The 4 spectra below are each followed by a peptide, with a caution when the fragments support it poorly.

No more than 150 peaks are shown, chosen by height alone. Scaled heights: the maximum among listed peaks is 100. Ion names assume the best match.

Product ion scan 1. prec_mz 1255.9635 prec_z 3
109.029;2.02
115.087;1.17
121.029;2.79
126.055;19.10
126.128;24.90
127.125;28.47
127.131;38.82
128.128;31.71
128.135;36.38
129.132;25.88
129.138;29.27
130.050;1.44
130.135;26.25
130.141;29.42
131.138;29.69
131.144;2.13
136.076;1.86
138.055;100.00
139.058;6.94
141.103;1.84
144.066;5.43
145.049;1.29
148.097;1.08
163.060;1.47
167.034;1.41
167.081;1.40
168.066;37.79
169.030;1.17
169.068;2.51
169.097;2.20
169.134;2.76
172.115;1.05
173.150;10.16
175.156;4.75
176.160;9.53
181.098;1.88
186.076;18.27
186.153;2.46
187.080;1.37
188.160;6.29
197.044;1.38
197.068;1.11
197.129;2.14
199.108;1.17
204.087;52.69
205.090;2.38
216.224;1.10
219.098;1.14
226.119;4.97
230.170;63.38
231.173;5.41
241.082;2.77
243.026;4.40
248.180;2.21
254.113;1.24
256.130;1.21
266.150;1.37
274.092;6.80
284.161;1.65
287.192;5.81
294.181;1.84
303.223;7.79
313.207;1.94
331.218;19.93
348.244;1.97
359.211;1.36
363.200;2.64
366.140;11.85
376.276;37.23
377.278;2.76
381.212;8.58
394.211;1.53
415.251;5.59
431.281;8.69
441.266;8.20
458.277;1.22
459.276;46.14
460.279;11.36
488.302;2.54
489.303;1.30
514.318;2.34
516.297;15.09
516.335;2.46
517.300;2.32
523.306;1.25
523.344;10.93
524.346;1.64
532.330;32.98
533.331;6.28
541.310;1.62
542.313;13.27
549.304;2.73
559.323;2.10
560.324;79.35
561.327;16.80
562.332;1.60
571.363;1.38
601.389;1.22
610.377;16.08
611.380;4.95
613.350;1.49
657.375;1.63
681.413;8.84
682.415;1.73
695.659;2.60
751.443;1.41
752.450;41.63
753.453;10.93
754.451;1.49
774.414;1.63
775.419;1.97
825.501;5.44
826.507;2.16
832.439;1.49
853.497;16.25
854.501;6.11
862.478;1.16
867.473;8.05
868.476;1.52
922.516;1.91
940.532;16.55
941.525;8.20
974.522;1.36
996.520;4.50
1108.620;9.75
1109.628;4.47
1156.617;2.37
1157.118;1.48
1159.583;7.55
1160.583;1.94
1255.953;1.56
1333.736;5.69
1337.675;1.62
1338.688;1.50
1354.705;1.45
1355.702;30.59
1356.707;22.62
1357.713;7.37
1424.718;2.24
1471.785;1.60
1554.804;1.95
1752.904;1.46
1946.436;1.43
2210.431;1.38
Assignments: no ion series assigned
Top hit: not identified

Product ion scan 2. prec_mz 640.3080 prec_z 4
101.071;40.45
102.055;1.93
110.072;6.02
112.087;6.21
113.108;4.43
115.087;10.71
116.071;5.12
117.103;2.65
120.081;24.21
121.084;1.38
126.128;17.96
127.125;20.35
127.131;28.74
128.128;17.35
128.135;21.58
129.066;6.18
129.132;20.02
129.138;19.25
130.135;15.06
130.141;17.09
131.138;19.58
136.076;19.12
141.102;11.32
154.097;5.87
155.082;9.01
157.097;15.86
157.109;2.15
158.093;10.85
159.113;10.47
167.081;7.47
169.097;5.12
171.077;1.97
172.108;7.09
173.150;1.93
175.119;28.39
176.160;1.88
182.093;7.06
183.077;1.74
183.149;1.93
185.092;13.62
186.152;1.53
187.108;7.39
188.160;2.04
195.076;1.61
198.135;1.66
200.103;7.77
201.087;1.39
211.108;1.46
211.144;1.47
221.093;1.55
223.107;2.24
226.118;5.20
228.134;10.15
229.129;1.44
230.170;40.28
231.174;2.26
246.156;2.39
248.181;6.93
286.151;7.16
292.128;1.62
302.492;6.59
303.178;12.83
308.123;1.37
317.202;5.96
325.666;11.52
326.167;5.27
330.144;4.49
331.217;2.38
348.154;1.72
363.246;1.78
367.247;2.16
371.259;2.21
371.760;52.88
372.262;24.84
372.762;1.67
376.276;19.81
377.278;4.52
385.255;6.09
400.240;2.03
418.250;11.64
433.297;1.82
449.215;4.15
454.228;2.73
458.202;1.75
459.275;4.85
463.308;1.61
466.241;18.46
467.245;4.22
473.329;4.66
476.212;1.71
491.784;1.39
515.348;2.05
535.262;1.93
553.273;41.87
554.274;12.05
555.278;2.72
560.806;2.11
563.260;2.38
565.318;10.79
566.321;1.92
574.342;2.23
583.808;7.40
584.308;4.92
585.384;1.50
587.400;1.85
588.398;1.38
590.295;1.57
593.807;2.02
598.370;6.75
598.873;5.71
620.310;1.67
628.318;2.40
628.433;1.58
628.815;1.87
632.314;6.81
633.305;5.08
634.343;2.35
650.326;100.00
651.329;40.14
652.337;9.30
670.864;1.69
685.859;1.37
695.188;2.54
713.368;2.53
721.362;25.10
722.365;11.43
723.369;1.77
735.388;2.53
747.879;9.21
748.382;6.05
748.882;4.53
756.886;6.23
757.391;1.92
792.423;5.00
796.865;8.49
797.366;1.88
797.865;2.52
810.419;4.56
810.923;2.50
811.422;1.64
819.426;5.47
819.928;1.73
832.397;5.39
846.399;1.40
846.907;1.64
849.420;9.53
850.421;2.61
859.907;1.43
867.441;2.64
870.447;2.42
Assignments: 175.119 is y1, 246.156 is y2, 303.178 is y3, 466.241 is y4, 553.273 is y5, 650.326 is y6, 325.666 is y6^2+, 721.362 is y7, 849.420 is y8, 846.399 is y15^2+, 317.202 is b1, 418.250 is b2, 565.318 is b3, 867.441 is b6, 593.807 is b8^2+, 157.109 is y1-H2O, 158.093 is y1-NH3, 229.129 is y2-NH3, 286.151 is y3-NH3, 449.215 is y4-NH3, 535.262 is y5-H2O, 632.314 is y6-H2O, 633.305 is y6-NH3, 832.397 is y8-NH3, 400.240 is b2-H2O, 634.343 is b4-H2O, 735.388 is b5-H2O, 628.318 is b9-H3PO4^2+, 713.368 is b11-H3PO4^2+, 756.886 is b12-H3PO4^2+, 796.865 is b12-H2O^2+, 870.447 is b14-H3PO4^2+, 129.066 is int GA, 141.102 is int AP-CO, 157.097 is int PS-CO, 159.113 is int SV-CO, 167.081 is int PS-H2O, 169.097 is int AP, 172.108 is int QA-CO, 185.092 is int PS, 187.108 is int SV, 200.103 is int QA, 221.093 is int YG, 228.134 is int VQ, 292.128 is int YGA, 308.123 is int SYG, 330.144 is int PSY-H2O, 348.154 is int PSY, 476.212 is int PSYGA, 101.071 is imm(Q), 112.087 is imm(R-NH3), 120.081 is imm(F), 136.076 is imm(Y), 230.170 is whole tag, 126.128 is reporter, 127.125 is reporter, 127.131 is reporter, 128.128 is reporter, 128.135 is reporter, 129.132 is reporter, 129.138 is reporter, 130.135 is reporter, 130.141 is reporter, 131.138 is reporter, 121.084 is imm(F) 13C, 231.174 is whole tag 13C, 326.167 is y6^2+ 13C, 467.245 is y4 13C, 554.274 is y5 13C, 555.278 is y5 13C2, 566.321 is b3 13C, 628.815 is b9-H3PO4^2+ 13C, 651.329 is y6 13C, 652.337 is y6 13C2, 722.365 is y7 13C, 723.369 is y7 13C2, 757.391 is b12-H3PO4^2+ 13C, 797.366 is b12-H2O^2+ 13C, 797.865 is b12-H2O^2+ 13C2, 846.907 is y15^2+ 13C, 850.421 is y8 13C
Top hit: [+229.1629]-STFSTNYRS[+79.9663]LGSVQAPSYGAR
Conf.: 70%
Runners-up: [+229.1629]-STFS[+79.9663]TNYRSLGSVQAPSYGAR, probability 10%; [+229.1629]-STFSTNYRSLGS[+79.9663]VQAPSYGAR, probability 10%; [+229.1629]-STFST[+79.9663]NYRSLGSVQAPSYGAR, probability 5%

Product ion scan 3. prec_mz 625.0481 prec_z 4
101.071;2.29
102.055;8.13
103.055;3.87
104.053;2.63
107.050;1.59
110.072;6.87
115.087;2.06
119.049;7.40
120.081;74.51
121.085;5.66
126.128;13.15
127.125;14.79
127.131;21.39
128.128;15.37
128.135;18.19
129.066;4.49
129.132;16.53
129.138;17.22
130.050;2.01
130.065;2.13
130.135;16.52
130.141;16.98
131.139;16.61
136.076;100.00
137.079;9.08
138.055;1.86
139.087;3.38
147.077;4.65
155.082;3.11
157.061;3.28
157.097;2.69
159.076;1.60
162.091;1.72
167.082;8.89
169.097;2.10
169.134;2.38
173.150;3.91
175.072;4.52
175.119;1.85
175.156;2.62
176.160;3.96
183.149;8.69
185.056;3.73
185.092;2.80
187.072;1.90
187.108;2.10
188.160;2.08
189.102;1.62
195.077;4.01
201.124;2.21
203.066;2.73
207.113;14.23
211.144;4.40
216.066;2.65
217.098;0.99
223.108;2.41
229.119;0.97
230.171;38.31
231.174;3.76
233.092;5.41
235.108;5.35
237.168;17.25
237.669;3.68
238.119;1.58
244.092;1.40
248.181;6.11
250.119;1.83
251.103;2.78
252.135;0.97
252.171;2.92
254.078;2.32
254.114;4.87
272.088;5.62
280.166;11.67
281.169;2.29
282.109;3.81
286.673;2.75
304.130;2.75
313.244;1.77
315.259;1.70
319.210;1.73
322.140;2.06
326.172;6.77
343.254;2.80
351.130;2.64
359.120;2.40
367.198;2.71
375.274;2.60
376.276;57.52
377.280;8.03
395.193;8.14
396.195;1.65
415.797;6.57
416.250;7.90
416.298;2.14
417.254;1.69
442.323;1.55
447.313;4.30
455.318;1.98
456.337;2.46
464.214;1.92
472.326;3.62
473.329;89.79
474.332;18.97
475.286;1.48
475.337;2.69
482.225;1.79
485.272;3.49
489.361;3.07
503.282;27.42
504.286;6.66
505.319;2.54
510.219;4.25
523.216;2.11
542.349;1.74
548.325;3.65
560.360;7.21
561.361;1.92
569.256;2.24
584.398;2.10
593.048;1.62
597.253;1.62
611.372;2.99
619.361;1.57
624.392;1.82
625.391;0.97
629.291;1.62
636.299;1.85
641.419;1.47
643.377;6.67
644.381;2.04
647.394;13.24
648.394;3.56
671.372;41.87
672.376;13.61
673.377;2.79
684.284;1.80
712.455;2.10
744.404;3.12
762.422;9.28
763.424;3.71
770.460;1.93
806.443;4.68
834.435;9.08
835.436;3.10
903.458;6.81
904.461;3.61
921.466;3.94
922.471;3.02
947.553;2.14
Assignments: no ion series assigned
Top hit: none found

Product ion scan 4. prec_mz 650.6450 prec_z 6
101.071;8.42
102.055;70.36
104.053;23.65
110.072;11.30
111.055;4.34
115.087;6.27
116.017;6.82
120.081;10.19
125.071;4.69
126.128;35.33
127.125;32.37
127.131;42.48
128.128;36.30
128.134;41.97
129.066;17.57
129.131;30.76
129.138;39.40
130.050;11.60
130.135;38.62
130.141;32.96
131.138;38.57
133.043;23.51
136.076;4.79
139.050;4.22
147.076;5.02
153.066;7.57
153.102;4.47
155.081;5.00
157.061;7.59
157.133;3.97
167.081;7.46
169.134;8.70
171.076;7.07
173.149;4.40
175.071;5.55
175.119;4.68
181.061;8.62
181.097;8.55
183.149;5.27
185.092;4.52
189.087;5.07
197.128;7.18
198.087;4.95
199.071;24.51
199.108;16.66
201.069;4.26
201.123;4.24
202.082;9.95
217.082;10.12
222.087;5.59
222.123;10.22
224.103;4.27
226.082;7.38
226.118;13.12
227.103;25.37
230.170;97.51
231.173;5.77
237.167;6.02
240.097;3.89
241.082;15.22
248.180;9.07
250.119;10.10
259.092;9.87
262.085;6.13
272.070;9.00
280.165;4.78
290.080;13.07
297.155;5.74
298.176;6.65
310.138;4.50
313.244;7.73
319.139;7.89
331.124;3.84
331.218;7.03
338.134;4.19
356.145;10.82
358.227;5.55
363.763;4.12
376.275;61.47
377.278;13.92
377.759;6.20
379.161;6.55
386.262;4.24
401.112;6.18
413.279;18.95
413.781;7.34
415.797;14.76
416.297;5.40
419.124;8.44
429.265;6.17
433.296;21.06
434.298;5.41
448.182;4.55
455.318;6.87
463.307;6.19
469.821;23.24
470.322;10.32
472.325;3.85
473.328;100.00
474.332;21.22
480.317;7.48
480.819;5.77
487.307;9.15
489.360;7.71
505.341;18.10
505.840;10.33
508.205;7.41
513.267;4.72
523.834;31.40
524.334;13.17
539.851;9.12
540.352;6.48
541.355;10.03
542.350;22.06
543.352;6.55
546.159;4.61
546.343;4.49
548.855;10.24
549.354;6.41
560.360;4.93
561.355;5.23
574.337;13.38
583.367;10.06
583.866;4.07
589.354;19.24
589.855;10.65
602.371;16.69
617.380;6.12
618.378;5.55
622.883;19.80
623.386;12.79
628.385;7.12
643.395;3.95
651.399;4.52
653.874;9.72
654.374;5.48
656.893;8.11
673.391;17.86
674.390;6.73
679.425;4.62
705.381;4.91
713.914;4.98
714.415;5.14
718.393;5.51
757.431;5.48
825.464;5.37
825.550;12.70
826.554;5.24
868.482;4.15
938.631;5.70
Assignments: 376.275 is y1, 473.328 is y2, 237.167 is y2^2+, 415.797 is y3^2+, 480.317 is y4^2+, 523.834 is y5^2+, 589.354 is y6^2+, 653.874 is y7^2+, 718.393 is y8^2+, 377.759 is b5^2+, 825.550 is b6, 413.279 is b6^2+, 938.631 is b7, 469.821 is b7^2+, 505.341 is b8^2+, 548.855 is b9^2+, 656.893 is b11^2+, 713.914 is b12^2+, 757.431 is b13^2+, 455.318 is y2-H2O, 539.851 is b9-H2O^2+, 583.367 is b10-H2O^2+, 331.124 is int SEN, 338.134 is int PEE-H2O, 356.145 is int PEE, 401.112 is int EEC[+57.0215]-H2O, 419.124 is int EEC[+57.0215], 574.337 is int SEK[+229.1629], 705.381 is int MSEK[+229.1629], 102.055 is imm(E), 104.053 is imm(M), 133.043 is imm(C(cam)), 230.170 is whole tag, 126.128 is reporter, 127.125 is reporter, 127.131 is reporter, 128.128 is reporter, 128.134 is reporter, 129.131 is reporter, 129.138 is reporter, 130.135 is reporter, 130.141 is reporter, 131.138 is reporter, 231.173 is whole tag 13C, 377.278 is y1 13C, 413.781 is b6^2+ 13C, 416.297 is y3^2+ 13C, 470.322 is b7^2+ 13C, 474.332 is y2 13C, 480.819 is y4^2+ 13C, 505.840 is b8^2+ 13C, 524.334 is y5^2+ 13C, 540.352 is b9-H2O^2+ 13C, 549.354 is b9^2+ 13C, 583.866 is b10-H2O^2+ 13C, 589.855 is y6^2+ 13C, 654.374 is y7^2+ 13C, 714.415 is b12^2+ 13C, 826.554 is b6 13C
Top hit: [+229.1629]-RLAALALASSENSSS[+79.9663]T[+79.9663]PEEC[+57.0215]EEMSEK[+229.1629]PK[+229.1629]
Conf.: 40%
Runners-up: [+229.1629]-RLAALALASSENSS[+79.9663]ST[+79.9663]PEEC[+57.0215]EEMSEK[+229.1629]PK[+229.1629], probability 25%; [+229.1629]-RLAALALASSENSS[+79.9663]S[+79.9663]TPEEC[+57.0215]EEMSEK[+229.1629]PK[+229.1629], probability 15%; none of these, probability 20%

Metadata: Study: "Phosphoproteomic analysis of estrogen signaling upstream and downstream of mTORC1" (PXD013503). The sample analysed here came from Homo sapiens. Which instrument? Q Exactive.